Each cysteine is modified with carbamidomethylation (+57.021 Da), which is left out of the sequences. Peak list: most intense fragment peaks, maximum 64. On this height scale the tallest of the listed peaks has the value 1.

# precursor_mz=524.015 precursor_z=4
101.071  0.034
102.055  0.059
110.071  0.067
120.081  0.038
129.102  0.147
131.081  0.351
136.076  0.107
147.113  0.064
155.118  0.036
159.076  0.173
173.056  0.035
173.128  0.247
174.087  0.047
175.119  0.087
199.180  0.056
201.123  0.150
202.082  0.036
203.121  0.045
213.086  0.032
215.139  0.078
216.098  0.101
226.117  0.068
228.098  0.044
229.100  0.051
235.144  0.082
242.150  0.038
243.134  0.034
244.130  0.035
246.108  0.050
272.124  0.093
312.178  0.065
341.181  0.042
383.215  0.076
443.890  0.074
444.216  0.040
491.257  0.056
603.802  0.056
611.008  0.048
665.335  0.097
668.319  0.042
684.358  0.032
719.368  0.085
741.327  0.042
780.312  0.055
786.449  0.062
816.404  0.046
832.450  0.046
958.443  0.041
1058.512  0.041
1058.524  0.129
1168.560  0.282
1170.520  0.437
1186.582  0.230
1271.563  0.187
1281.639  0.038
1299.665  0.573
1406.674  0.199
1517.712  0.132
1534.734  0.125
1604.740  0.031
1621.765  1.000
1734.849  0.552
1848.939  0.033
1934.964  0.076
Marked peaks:
y1 +R: 175.119
y3 +HA: 383.215
y6 +END: 741.327
y10²⁺: 603.802
y11²⁺ +E: 668.319
y12 +A: 1406.674
y13 +Q: 1534.734
y14 +S: 1621.765
y15 +I: 1734.849
y17 +SL: 1934.964
b2 +SA: 159.076
b3 +S: 246.108
y13-NH3: 1517.712
y14-NH3: 1604.740
b3-H2O: 228.098
b4-H2O: 341.181
a2: 131.081
internal SL-CO: 173.128
internal SL: 201.123
internal SQ: 216.098
immonium Q: 101.071
immonium E: 102.055
immonium H: 110.071
Top hit: SASLISQAEHSLKENDHAR, almost certain, 99%
Modifications: none; Matched intensity: 49%; Bond coverage: 11 of 18; Protein: E3 ubiquitin-protein ligase Midline-1 (MID1, O15344); Taxon: Homo sapiens; Observed mass: 2092.031 Da

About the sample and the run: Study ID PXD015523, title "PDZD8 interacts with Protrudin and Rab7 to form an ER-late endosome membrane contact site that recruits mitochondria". Material from Homo sapiens was analysed. Recorded for this sample: strain: HCT116; material: cells; treatment: DSP crosslinking; extract: immunoprecipitation, on-bead tryptic digest. Protein digestion was performed with trypsin. Spectra from Q Exactive Plus. Note that fragments of known charge are reported as if singly charged.